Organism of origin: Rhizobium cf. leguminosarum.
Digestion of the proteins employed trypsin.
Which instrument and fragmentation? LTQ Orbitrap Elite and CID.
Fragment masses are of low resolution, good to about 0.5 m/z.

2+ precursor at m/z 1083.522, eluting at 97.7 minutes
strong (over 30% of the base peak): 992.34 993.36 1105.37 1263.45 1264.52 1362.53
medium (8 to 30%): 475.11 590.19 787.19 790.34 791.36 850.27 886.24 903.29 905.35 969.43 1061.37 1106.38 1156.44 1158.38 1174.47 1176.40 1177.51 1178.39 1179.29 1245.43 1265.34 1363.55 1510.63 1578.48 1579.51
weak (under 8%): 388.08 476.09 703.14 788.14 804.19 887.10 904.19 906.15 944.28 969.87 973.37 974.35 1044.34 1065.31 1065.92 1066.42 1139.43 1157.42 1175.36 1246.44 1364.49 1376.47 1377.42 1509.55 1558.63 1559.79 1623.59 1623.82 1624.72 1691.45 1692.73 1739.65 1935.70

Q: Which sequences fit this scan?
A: {"IDAQDNFVSALSDSIDSGVGR": "99%"}

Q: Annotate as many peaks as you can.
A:
y4: 388.08
y5: 475.11
y6: 590.19
y7: 703.14
y8: 790.34
y9: 905.35
y10: 992.34
y11: 1105.37
y12: 1176.40
y13: 1263.45
y14: 1362.53
y15: 1509.55
y16: 1623.59
y19^2: 969.43
b7: 804.19
b8: 903.29
b10: 1061.37
b11: 1174.47
b13: 1376.47
y12-18: 1158.38
y13-18: 1245.43
b7-17: 787.19
b8-17: 886.24
b9-17: 973.37
b10-17: 1044.34
b11-18: 1156.44
b15-18: 1558.63
b7-17 M+1: 788.14
y8 M+1: 791.36
b8-17 M+1: 887.10
b8 M+1: 904.19
y10 M+1: 993.36
y11 M+1: 1106.38
b11 M+1: 1175.36
y12 M+1: 1177.51
y13 M+1: 1264.52
y14 M+1: 1363.55
b15-18 M+1: 1559.79

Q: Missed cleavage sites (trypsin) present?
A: It has none.

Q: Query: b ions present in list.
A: b7, b8, b10, b11 and b13.